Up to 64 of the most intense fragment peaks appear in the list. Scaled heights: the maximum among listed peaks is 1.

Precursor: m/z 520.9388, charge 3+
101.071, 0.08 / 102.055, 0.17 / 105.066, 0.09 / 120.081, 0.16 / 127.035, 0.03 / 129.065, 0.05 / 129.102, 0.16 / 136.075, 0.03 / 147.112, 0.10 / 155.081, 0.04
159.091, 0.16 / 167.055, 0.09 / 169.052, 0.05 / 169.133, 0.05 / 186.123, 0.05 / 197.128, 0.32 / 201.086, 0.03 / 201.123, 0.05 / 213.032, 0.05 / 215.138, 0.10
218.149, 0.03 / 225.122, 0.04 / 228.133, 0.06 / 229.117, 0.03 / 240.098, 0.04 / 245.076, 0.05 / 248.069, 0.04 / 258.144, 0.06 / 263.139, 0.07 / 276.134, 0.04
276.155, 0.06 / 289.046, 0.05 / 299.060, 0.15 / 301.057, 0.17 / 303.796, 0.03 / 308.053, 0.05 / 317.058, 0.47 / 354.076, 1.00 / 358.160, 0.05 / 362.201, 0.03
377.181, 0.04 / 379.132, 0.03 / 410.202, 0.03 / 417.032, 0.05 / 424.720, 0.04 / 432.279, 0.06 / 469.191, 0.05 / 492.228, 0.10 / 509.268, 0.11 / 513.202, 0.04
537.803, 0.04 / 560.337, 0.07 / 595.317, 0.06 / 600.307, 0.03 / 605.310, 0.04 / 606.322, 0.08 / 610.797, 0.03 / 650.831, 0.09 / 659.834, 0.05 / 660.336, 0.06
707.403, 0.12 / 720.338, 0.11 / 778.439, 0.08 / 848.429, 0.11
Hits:
1. ELEDLIKDISEEK - 0.99
Mods: none
Formula: C67H113N15O27
Error: +1.0 ppm
Bonds covered: 9 of 12
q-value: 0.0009
Protein match: Calbindin-32-like (LOC116306419, A0A6P8J2N5)
Residues: 43-55
Neutral mass: 1559.795 Da
Matched peaks: 147.112 is y1, 276.155 is y2, 492.228 is y4, 605.310 is y5, 720.338 is y6, 848.429 is y7, 424.720 is y7²⁺, 537.803 is y9²⁺, 595.317 is y10²⁺, 659.834 is y11²⁺, 129.102 is y1-H2O, 258.144 is y2-H2O, 650.831 is y11-H2O²⁺, 225.122 is b2-H2O, 469.191 is b4-H2O, 102.055 is a1, 215.138 is a2, 358.160 is int(LED), 660.336 is y11²⁺+i

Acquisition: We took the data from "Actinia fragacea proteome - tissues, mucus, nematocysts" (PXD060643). The sample is from Actinia fragacea. Recorded for this sample: extract: SDT buffer protein extract, trypsin digest. Digested with trypsin. Run on Q Exactive HF.